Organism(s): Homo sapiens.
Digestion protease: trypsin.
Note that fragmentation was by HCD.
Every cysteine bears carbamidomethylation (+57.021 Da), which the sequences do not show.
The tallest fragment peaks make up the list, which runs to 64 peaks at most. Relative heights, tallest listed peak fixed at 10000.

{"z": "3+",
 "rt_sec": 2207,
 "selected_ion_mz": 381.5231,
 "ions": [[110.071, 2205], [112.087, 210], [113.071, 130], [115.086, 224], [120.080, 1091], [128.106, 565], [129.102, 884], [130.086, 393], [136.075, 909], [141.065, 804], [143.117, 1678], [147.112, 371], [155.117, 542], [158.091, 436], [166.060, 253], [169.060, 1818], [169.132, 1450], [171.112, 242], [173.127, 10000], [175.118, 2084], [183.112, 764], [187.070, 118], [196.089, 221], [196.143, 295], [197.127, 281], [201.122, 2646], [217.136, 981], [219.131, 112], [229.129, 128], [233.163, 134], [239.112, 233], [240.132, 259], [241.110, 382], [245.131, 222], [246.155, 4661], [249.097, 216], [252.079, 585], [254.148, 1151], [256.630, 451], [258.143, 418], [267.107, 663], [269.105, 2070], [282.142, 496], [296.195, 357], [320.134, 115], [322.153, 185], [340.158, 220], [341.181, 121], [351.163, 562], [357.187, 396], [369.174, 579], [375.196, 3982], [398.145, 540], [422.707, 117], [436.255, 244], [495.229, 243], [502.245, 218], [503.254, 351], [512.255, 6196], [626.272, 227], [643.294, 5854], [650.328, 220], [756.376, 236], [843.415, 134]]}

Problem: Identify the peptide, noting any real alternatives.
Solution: EGLSIMHEAR (confidence 99%)

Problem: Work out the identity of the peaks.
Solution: {"imm. H": 110.071, "imm. R-NH3": 112.087, "internal GL-CO": 143.117, "y1-NH3": 158.091, "b2-H2O": 169.060, "internal GL": 171.112, "internal LS-CO": 173.127, "y1": 175.118, "internal LS-H2O": 183.112, "b2": 187.070, "internal LS": 201.122, "internal IM-CO": 217.136, "y2-NH3": 229.129, "internal HE-CO": 239.112, "internal GLS-H2O": 240.132, "internal MH-CO": 241.110, "internal IM": 245.131, "y2": 246.155, "internal HE-H2O": 249.097, "y4++": 256.630, "internal GLS": 258.143, "internal HE": 267.107, "internal MH": 269.105, "b3-H2O": 282.142, "y5++": 322.153, "y3-H2O": 357.187, "b4-H2O": 369.174, "y3": 375.196, "internal MHE": 398.145, "y4-NH3": 495.229, "y4": 512.255, "y5-NH3": 626.272, "y5": 643.294, "y6": 756.376, "y7": 843.415}

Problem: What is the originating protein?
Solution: Uncharacterized protein KIAA1671 (KIAA1671, Q9BY89), residues 1420 to 1429.